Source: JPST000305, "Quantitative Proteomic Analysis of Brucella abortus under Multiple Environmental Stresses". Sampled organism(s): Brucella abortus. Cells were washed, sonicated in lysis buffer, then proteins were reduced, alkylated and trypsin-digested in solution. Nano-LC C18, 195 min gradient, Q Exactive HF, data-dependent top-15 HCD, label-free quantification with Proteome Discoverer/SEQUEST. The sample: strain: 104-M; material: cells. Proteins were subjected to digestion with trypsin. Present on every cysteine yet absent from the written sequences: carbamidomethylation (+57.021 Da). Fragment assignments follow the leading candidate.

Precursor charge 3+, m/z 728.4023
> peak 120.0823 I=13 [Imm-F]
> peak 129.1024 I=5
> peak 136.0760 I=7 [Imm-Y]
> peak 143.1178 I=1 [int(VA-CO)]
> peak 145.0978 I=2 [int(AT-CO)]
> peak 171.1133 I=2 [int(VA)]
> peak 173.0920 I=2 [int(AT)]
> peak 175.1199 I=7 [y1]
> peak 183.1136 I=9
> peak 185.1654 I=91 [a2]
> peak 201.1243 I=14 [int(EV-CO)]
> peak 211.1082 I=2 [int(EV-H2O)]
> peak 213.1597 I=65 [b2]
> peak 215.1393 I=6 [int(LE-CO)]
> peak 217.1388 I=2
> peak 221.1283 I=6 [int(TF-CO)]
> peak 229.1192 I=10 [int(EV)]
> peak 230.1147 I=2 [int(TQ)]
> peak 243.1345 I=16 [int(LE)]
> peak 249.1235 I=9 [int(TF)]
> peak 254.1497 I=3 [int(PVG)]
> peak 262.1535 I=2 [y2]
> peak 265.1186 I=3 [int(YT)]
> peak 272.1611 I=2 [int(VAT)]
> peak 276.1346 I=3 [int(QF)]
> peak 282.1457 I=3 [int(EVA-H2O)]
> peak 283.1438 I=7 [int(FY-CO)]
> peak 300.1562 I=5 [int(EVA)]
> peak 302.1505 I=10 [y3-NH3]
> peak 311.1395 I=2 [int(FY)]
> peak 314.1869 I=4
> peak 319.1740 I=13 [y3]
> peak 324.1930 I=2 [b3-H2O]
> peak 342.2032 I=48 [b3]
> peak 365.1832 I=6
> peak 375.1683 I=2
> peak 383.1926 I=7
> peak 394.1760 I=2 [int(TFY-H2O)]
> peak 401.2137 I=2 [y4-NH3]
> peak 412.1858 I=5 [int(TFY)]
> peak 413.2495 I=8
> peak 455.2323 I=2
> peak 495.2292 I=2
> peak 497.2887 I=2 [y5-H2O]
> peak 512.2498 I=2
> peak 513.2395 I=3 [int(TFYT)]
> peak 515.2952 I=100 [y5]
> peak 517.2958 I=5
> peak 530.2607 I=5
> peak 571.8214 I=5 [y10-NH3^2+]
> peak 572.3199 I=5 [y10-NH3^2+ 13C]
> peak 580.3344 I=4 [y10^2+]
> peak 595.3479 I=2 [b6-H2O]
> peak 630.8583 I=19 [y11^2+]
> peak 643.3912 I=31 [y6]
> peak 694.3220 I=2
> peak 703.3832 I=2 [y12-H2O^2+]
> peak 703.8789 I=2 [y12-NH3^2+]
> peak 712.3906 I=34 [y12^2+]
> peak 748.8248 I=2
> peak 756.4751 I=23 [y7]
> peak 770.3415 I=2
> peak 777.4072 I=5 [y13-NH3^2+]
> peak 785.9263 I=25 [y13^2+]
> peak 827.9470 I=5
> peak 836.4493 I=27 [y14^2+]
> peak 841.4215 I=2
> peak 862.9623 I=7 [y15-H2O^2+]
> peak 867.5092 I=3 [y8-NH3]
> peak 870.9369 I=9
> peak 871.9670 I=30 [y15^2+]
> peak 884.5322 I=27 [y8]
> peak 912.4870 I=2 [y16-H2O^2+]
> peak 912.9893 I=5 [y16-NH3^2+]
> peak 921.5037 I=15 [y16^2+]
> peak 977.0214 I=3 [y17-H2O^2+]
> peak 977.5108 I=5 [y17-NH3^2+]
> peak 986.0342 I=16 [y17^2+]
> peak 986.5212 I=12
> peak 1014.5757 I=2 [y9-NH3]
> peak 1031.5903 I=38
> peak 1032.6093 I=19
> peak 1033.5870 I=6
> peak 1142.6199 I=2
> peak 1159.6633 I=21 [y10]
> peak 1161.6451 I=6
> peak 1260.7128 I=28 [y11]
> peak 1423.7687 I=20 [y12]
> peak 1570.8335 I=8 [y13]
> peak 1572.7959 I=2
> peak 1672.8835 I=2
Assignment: VLEVATFYTQFQLKPVGSR
Estimated probability: 99%
PTMs: none; Molecular formula: C102H159N25O28; Monoisotopic mass: 2182.1786 Da; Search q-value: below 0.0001; Protein: NuoE, NADH dehydrogenase I, E subunit (nuoE, Q57DU7); Position in protein: 75-93; Protein's organism: Brucella abortus; Neutral mass: 2182.185 Da; Residues whose order the peaks leave open: V1-L2, Q10-F11, P15-V16